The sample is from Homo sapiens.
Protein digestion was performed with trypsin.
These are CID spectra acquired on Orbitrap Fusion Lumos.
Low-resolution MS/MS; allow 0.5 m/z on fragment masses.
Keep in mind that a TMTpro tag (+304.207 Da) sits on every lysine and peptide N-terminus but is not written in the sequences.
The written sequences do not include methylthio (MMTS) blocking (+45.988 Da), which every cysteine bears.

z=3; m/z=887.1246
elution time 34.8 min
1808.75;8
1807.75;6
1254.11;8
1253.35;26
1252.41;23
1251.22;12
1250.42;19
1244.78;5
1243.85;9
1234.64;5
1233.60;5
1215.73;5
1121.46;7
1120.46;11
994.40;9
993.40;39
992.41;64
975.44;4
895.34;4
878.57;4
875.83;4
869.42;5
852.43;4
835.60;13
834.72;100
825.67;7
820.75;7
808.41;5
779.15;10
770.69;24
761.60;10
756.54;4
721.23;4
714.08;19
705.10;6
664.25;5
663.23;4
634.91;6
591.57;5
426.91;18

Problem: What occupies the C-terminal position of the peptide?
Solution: Arginine (R).

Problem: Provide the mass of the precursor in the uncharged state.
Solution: 2658.352 Da, the result of (m/z minus 1.00728) times 3.

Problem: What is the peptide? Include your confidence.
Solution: KDGSGGASGTLQPSSGGGSSNSR 0.99

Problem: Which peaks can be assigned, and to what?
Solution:
b_2^2	426.91
b_7^2	591.57
b_8^2	634.91
b_9^2	663.23
y_7	664.25
b_10^2	714.08
y_8	721.23
b_11-H2O^2	761.60
b_11^2	770.69
y_9	808.41
b_12-H2O^2	825.67
b_12^2	834.72
b_2	852.43
y_20^2	875.83
y_10	895.34
y_11-NH3	975.44
y_11	992.41
y_11 iso1	993.40
y_12	1120.46
y_12 iso1	1121.46
y_13	1233.60
y_21	1807.75
y_21 iso1	1808.75

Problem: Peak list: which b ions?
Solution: b2, b7, b8, b9, b10, b11 and b12.

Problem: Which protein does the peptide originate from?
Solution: Cyclin-dependent kinase 12 (CDK12, Q9NYV4), residues 11 to 33.

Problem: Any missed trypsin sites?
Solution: Missed after K1; count 1.

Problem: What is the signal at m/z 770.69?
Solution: What appears at m/z 770.69 is b_11^2, namely the first 11 residues (KDGSGGASGTL), charge 2+.